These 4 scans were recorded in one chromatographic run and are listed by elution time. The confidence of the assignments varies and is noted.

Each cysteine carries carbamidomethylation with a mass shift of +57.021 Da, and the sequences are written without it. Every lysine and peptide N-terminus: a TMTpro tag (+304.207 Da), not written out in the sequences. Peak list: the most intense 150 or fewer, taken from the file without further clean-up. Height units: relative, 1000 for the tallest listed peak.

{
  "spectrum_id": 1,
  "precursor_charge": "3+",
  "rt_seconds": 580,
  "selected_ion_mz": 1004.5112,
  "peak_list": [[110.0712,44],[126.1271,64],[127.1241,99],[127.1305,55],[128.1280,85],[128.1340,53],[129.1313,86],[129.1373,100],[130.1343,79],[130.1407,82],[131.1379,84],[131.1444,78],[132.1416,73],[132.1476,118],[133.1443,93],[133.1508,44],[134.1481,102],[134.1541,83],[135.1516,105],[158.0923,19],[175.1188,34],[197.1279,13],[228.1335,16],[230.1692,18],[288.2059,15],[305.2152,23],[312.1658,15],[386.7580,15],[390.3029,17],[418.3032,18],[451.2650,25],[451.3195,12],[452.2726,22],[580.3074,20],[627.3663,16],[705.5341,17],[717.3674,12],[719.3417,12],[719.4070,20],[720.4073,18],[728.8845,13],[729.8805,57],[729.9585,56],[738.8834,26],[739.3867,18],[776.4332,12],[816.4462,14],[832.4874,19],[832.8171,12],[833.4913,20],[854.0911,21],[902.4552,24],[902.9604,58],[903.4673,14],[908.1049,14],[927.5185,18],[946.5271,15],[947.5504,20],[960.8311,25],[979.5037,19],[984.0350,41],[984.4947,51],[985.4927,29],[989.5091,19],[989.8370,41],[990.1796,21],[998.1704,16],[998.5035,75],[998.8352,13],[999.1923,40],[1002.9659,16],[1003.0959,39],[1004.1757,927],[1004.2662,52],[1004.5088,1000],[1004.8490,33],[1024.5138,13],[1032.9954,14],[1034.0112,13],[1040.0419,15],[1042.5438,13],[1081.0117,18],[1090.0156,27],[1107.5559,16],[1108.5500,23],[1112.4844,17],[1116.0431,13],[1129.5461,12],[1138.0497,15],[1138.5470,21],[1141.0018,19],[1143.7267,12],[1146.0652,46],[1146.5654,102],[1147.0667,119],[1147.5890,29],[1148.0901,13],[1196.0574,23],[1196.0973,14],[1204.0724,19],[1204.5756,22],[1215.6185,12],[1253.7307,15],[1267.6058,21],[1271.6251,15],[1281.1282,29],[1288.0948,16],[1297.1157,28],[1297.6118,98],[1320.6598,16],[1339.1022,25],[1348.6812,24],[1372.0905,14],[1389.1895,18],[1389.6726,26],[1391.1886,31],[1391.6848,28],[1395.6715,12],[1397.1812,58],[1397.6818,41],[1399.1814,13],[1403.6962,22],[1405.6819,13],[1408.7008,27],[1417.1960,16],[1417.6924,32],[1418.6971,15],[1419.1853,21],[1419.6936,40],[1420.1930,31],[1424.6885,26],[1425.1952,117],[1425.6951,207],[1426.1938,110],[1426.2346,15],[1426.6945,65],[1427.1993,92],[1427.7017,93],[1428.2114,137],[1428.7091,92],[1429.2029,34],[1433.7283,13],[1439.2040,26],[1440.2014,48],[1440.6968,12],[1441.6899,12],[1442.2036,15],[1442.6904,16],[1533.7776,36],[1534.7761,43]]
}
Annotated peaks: 175.1188: y1 +R | 288.2059: y2 +L | 451.2650: y3 +Y | 580.3074: y4 +E | 717.3674: y5 +H | 816.4462: y6 +V | 1107.5559: y8 +YQ | 1533.7776: y12 | 902.4552: y14++ +NR | 1146.0652: y18++ | 418.3032: b1 +I | 719.4070: b3 +WD | 832.4874: b4 +L | 946.5271: b5 +N | 1320.6598: b8 +MEN | 738.8834: b9++ +R | 1215.6185: b17++ | 158.0923: y1-NH3 | 1419.6936: y11-NH3 | 1081.0117: y17-NH3++ | 1288.0948: y20-NH3++ | 729.8805: b9-H2O++ | 1024.5138: b14-H2O++ | 1271.6251: b18-NH3++ | 390.3029: a1 | 998.1704: prec-NH3+++ | 110.0712: imm. H | 305.2152: tag ion | 126.1271: reporter | 127.1241: reporter | 127.1305: reporter | 128.1280: reporter | 128.1340: reporter | 129.1313: reporter | 129.1373: reporter | 130.1343: reporter | 130.1407: reporter | 131.1379: reporter | 131.1444: reporter | 132.1416: reporter | 132.1476: reporter | 133.1443: reporter | 133.1508: reporter | 134.1481: reporter | 134.1541: reporter | 135.1516: reporter | 720.4073: b3 13C | 739.3867: b9++ 13C | 833.4913: b4 13C | 902.9604: y14++ 13C | 903.4673: y14++ 13C2 | 998.5035: prec-NH3+++ 13C | 998.8352: prec-NH3+++ 13C2 | 1108.5500: y8 13C | 1146.5654: y18++ 13C | 1147.0667: y18++ 13C2 | 1534.7761: y12 13C
Plausible peptides:
1) IWDLNMENRPVETYQVHEYLR at M+2 (0.98)
Formula: C129[13C]7H206N34[15N]2O39S
Share of listed intensity explained: 36%
From protein: Serine/threonine-protein phosphatase 2A 55 kDa regulatory subunit B alpha isoform (PPP2R2A, P63151)
Taxon: Homo sapiens

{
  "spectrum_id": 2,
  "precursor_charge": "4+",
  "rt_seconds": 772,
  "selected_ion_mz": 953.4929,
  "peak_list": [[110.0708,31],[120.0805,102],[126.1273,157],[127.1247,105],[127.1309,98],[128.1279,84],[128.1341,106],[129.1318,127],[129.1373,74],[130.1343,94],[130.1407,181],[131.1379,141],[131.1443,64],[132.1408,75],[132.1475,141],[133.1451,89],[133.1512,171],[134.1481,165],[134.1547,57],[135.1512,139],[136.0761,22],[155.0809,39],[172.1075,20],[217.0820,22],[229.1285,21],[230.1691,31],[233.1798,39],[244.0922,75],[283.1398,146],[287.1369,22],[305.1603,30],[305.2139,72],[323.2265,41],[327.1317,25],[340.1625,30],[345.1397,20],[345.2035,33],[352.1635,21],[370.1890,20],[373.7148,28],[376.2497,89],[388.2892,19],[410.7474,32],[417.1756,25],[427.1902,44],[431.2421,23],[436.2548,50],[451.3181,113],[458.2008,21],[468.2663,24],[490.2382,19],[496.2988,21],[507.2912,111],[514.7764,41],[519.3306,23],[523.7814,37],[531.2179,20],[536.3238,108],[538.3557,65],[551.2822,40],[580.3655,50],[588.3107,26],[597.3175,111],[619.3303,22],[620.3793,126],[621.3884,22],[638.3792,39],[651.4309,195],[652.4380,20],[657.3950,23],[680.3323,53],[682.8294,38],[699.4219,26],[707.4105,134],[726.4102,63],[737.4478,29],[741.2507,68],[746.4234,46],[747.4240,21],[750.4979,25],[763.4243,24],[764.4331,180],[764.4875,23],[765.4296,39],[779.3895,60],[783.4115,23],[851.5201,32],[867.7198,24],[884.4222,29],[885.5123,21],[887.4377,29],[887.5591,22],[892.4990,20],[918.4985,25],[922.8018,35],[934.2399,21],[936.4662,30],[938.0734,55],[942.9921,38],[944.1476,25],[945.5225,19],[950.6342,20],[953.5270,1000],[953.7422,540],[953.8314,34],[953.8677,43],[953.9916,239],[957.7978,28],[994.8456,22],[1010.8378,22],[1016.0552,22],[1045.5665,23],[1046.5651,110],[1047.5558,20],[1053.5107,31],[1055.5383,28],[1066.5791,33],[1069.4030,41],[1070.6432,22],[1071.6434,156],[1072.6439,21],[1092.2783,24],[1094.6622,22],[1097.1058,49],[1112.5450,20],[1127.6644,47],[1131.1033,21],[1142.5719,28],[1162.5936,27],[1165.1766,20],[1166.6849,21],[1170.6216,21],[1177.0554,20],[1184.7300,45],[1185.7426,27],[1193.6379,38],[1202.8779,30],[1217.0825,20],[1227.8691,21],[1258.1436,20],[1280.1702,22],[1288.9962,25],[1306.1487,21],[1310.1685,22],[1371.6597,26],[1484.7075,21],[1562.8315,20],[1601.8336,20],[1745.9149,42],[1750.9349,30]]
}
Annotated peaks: 451.3181: y1 +K | 538.3557: y2 +S | 651.4309: y3 +L | 750.4979: y4 +V | 887.5591: y5 +H | 1071.6434: y7 +PS | 536.3238: y7++ | 1184.7300: y8 +I | 657.3950: y9++ +E | 376.2497: b1 +A | 507.2912: b2 +M | 620.3793: b3 +L | 707.4105: b4 +S | 764.4331: b5 +G | 918.4985: b7 +PG | 1046.5651: b8 +Q | 1193.6379: b9 +F | 746.4234: b5-H2O | 283.1398: internal-PGQ | 327.1317: internal-ETN-H2O | 340.1625: internal-GPGQ | 345.1397: internal-ETN | 110.0708: imm. H | 120.0805: imm. F | 305.2139: tag ion | 126.1273: reporter | 127.1247: reporter | 127.1309: reporter | 128.1279: reporter | 128.1341: reporter | 129.1318: reporter | 129.1373: reporter | 130.1343: reporter | 130.1407: reporter | 131.1379: reporter | 131.1443: reporter | 132.1408: reporter | 132.1475: reporter | 133.1451: reporter | 133.1512: reporter | 134.1481: reporter | 134.1547: reporter | 135.1512: reporter | 621.3884: b3 13C | 652.4380: y3 13C | 747.4240: b5-H2O 13C | 765.4296: b5 13C | 1072.6439: y7 13C | 1185.7426: y8 13C
Plausible peptides:
1) AMLSGPGQFAEN(deam)ETNEVNFREIPSHVLSK (0.40)
2) AMLSGPGQFAENETN(deam)EVNFREIPSHVLSK (0.35)
3) AMLSGPGQFAENETNEVN(deam)FREIPSHVLSK (0.15)
From protein: Elongin-C (ELOC, Q15369)
Taxon: Homo sapiens

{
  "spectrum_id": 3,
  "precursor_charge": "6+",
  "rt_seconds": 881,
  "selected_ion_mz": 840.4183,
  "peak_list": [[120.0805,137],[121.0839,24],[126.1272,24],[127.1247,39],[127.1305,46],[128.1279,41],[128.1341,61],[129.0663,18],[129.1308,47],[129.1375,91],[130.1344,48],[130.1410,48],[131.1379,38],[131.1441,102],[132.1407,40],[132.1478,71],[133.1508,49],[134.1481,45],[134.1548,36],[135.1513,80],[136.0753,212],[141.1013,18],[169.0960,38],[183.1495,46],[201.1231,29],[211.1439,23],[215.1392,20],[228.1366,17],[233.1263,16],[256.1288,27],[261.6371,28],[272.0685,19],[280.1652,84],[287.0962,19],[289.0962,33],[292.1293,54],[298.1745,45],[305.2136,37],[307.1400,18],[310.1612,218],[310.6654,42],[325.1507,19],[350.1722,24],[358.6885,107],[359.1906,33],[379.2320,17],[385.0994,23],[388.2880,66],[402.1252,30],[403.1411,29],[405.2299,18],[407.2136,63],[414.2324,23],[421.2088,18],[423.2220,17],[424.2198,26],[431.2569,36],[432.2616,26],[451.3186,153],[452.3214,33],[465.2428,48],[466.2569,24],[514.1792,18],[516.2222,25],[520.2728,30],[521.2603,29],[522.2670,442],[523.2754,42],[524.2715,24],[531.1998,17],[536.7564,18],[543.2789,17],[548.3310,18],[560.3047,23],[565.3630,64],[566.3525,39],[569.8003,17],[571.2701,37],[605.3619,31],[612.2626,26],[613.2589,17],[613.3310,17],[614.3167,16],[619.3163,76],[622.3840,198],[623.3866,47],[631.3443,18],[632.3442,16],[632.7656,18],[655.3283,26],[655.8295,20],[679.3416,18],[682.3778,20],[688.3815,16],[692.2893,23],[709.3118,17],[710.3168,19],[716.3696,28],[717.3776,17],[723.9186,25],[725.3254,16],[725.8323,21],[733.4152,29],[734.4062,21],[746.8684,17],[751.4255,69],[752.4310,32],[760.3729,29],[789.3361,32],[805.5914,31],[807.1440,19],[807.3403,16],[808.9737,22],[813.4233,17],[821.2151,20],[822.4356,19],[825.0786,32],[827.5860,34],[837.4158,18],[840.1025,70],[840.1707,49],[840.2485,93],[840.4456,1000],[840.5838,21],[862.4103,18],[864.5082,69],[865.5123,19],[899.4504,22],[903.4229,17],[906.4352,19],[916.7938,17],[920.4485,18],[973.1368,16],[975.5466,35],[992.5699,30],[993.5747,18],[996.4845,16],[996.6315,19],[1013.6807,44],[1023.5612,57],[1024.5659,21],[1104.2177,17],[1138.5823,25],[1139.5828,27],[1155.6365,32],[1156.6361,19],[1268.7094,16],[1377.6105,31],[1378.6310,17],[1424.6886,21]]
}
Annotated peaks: 451.3186: y1 +K | 565.3630: y2 +N | 622.3840: y3 +G | 751.4255: y4 +E | 864.5082: y5 +L | 992.5699: y6 +Q | 1155.6365: y7 +Y | 1268.7094: y8 +L | 465.2428: b1 +C | 522.2670: b2 +G | 619.3163: b3 +P | 716.3696: b4 +P | 813.4233: b5 +P | 1023.5612: b7 +PI | 1138.5823: b8 +D | 1424.6886: b11 +NGD | 548.3310: y2-NH3 | 605.3619: y3-NH3 | 733.4152: y4-H2O | 734.4062: y4-NH3 | 975.5466: y6-NH3 | 569.8003: y7-NH3++ | 141.1013: internal-AP-CO | 169.0960: internal-AP | 183.1495: internal-PI-CO | 201.1231: internal-LS | 211.1439: internal-PI | 215.1392: internal-IT | 256.1288: internal-PAS | 280.1652: internal-PLS-H2O | 287.0962: internal-DNG | 289.0962: internal-QC | 292.1293: internal-YQ | 298.1745: internal-PLS | 350.1722: internal-SVY | 402.1252: internal-DNGD | 403.1411: internal-CQN | 421.2088: internal-SVYA | 423.2220: internal-PPID | 516.2222: internal-CQNL | 520.2728: internal-PPPID | 531.1998: internal-QCQN | 560.3047: internal-PLSVY | 571.2701: internal-PASSVE | 612.2626: internal-PIDNGD | 631.3443: internal-PLSVYA | 120.0805: imm. F | 136.0753: imm. Y | 305.2136: tag ion | 126.1272: reporter | 127.1247: reporter | 127.1305: reporter | 128.1279: reporter | 128.1341: reporter | 129.1308: reporter | 129.1375: reporter | 130.1344: reporter | 130.1410: reporter | 131.1379: reporter | 131.1441: reporter | 132.1407: reporter | 132.1478: reporter | 133.1508: reporter | 134.1481: reporter | 134.1548: reporter | 135.1513: reporter | 121.0839: imm. F 13C | 452.3214: y1 13C | 523.2754: b2 13C | 623.3866: y3 13C | 632.3442: internal-PLSVYA 13C | 717.3776: b4 13C | 752.4310: y4 13C | 865.5123: y5 13C | 993.5747: y6 13C | 1024.5659: b7 13C | 1139.5828: b8 13C | 1156.6361: y7 13C
Plausible peptides:
1) CGPPPPIDNGDITSFPLSVYAPASSVEYQCQNLYQLEGNK at M+3 (0.80)
2) CGPPPPIDNGDITSFPLSVYAPASSVEYQCQN(deam)LYQLEGNK at M+2 (0.05)
Deamidation and a 13C precursor both add about 1 Da.

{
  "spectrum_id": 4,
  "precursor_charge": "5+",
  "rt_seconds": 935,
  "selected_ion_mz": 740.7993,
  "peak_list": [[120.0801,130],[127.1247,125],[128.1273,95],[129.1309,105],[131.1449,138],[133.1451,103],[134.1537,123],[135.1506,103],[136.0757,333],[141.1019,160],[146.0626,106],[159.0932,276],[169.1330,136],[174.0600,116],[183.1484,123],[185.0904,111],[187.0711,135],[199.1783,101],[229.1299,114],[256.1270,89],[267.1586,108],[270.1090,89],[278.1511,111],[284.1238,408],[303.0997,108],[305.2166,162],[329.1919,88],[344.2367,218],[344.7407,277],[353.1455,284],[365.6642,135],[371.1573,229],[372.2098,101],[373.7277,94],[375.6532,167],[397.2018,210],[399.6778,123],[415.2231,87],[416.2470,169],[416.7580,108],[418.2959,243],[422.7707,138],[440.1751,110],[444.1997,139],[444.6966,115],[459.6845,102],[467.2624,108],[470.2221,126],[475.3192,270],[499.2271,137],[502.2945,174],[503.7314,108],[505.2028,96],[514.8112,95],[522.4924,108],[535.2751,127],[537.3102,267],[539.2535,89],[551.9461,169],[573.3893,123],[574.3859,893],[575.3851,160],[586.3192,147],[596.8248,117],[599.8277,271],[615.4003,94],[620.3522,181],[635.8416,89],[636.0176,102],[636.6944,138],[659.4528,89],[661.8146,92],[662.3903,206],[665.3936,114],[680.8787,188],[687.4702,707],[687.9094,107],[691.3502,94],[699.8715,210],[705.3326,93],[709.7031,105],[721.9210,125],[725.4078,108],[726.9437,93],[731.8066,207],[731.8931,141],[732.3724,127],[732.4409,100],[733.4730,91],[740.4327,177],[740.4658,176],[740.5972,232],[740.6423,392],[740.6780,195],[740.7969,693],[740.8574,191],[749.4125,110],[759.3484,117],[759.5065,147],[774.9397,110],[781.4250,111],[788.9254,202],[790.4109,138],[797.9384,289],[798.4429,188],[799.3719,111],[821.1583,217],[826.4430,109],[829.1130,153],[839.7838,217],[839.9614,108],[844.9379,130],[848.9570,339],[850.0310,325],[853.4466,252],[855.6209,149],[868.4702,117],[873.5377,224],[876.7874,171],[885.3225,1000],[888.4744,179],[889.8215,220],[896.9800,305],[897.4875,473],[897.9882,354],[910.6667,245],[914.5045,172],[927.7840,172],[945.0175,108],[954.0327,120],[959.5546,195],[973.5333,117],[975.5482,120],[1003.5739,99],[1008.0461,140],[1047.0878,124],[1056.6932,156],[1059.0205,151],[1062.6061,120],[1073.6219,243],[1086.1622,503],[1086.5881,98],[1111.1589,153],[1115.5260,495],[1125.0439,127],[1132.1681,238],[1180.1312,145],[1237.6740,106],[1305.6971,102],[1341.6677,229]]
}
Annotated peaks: 732.4409: y6 | 599.8277: y10++ | 699.8715: y12++ +AE | 749.4125: y13++ +V | 797.9384: y14++ +P | 896.9800: y16++ +PT | 636.0176: y17+++ +L | 475.3192: b2 +VA | 574.3859: b3 +V | 687.4702: b4 +I | 873.5377: b6 +AD | 1073.6219: b8 +EA | 691.3502: y12-NH3++ | 788.9254: y14-H2O++ | 839.9614: y15-NH3++ | 888.4744: y16-NH3++ | 945.0175: y17-NH3++ | 1305.6971: b10-H2O | 256.1270: internal-SPA | 284.1238: internal-PAD | 371.1573: internal-SPAD | 470.2221: internal-PADSV | 136.0757: imm. Y | 127.1247: reporter | 128.1273: reporter | 129.1309: reporter | 131.1449: reporter | 133.1451: reporter | 134.1537: reporter | 135.1506: reporter | 575.3851: b3 13C | 798.4429: y14++ 13C | 897.4875: y16++ 13C | 897.9882: y16++ 13C2
Plausible peptides:
1) VAVIADEAYSPADSVLPTPVAEHSLELMLLSR at M+2 (0.90)
Formula: C159[13C]7H270N38[15N]2O52S
Share of listed intensity explained: 28%
From protein: FERM domain-containing protein 5 (FRMD5, Q7Z6J6)
Taxon: Homo sapiens

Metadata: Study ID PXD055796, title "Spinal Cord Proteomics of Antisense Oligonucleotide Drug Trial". The sample material stems from Homo sapiens. Proteins were cut into peptides with trypsin. Fragment spectra were generated by HCD and measured on Orbitrap Astral.